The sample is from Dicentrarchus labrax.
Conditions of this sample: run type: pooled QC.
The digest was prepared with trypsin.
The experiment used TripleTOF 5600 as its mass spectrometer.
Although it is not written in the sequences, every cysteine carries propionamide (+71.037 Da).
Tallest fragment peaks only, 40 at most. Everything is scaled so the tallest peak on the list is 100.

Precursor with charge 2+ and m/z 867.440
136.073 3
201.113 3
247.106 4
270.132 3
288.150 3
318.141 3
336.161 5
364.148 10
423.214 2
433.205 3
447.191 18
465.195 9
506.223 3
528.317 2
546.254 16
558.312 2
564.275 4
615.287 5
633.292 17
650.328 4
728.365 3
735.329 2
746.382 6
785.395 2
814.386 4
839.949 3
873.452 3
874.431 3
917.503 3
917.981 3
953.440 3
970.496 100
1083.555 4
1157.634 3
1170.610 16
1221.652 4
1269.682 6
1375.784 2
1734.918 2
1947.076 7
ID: [Acetyl]-SAYTVSLPGPGPWGFR (probable)
Theoretical neutral mass: 1732.8573 Da
Backbone bonds with an ion: 6 of 15
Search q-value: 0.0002
Protein: LIM domain-binding protein 3 (A0A8C4HX73)
Species: Dicentrarchus labrax
Precursor neutral mass: 1732.865 Da
Order not fixed by the main ion series: S1-Y3, G9-R16
Fragment annotation: a3+ 336.16, b3+ 364.15, b4-H2O+ 447.19, b4+ 465.20, b5-H2O+ 546.25, b5+ 564.28, b6-H2O+ 633.29, b7-H2O+ 746.38, y8+ 873.45, y9+ 970.50, y10+ 1083.56, y11+ 1170.61, y12+ 1269.68